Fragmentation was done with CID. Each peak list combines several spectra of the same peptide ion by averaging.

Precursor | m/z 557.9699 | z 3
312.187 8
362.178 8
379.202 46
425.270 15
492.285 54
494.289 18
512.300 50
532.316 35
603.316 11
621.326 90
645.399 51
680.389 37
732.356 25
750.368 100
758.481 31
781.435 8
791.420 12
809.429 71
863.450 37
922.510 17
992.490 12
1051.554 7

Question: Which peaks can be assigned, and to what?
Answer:
b3: 312.187
y3-NH3: 362.178
y3: 379.202
b4: 425.270
y4: 492.285
b5-H2O: 494.289
b5: 512.300
y5-H2O: 603.316
y5: 621.326
b7: 680.389
y6-H2O: 732.356
y6: 750.368
a8: 781.435
b8-H2O: 791.420
b8: 809.429
y7: 863.450
b9: 922.510
y8: 992.490
b10: 1051.554

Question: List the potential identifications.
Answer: TPILSPAELEEIGFR
How sure: confident, 99%

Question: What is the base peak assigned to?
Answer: m/z 750.368 is y6: the last 6 residues (EEIGFR), charge 1+.

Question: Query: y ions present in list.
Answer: y3, y4, y5, y6, y7 and y8.

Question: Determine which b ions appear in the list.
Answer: b3, b4, b5, b7, b8, b9 and b10.